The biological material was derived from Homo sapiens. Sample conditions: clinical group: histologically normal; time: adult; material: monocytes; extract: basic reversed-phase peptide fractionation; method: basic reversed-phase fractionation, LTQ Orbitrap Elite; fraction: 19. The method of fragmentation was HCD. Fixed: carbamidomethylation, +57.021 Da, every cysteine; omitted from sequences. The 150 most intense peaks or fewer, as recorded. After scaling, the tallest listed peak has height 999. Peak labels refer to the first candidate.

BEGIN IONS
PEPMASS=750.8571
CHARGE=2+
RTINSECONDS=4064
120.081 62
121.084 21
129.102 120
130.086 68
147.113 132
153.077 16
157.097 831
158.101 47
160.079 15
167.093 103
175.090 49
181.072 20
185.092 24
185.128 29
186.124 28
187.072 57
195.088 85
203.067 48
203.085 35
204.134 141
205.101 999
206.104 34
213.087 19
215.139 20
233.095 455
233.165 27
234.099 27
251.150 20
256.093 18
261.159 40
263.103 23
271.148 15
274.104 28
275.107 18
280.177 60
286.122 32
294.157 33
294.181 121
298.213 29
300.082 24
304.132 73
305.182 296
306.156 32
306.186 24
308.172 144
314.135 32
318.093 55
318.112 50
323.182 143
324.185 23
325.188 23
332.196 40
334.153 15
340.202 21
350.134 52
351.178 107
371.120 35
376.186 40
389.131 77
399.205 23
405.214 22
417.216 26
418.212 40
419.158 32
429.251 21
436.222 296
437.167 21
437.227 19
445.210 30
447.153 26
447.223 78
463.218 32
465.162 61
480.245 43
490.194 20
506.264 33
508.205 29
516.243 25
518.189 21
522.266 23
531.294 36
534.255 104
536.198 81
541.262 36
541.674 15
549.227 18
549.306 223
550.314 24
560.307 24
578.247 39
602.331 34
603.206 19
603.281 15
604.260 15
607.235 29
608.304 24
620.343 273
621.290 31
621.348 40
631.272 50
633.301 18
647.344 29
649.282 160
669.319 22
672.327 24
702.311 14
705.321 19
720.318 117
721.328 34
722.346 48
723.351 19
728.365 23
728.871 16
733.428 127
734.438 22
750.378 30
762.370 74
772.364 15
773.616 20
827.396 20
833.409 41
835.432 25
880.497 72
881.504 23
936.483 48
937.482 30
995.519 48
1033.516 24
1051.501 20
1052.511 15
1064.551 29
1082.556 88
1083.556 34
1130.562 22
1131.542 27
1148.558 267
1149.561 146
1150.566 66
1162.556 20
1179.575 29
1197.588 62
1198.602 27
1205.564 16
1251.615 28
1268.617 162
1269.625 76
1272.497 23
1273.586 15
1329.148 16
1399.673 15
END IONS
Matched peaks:
147.113,y1
204.134,y2
305.182,y3
436.222,y4
549.306,y5
620.343,y6
733.428,y7
880.497,y8
995.519,y9
1082.556,y10
1197.588,y11
1268.617,y12
233.095,b2
304.132,b3
419.158,b4
129.102,y1-H2O
130.086,y1-NH3
186.124,y2-H2O
418.212,y4-H2O
531.294,y5-H2O
602.331,y6-H2O
1064.551,y10-H2O
1179.575,y11-H2O
286.122,b3-H2O
603.206,b6-H2O
205.101,a2
175.090,internal MA-CO
185.128,internal LA
187.072,internal AD
203.067,internal DS
203.085,internal MA
233.165,internal FL-CO
256.093,internal ADS-H2O
261.159,internal FL
263.103,internal DF
274.104,internal ADS
298.213,internal LAL
300.082,internal DSD-H2O
318.093,internal DSD
318.112,internal MAD
332.196,internal FLA
350.134,internal SDF
376.186,internal DFL
389.131,internal ADSD
417.216,internal ALMT
429.251,internal LALM
447.223,internal DFLA
463.218,internal SDFL
465.162,internal DSDF
120.081,immonium F
206.104,a2 isotope
234.099,b2 isotope
306.186,y3 isotope
437.227,y4 isotope
550.314,y5 isotope
621.348,y6 isotope
734.438,y7 isotope
881.504,y8 isotope
1083.556,y10 isotope
1198.602,y11 isotope
1269.625,y12 isotope
Rank 1: TMADSDFLALMTGK
How sure: 0.99
Calculated mass: 1499.7000 Da | Error: -0.2 ppm | Share of listed intensity explained: 54% | Species: Homo sapiens | Observed mass: 1499.700 Da | Order taken from the database: T1-M2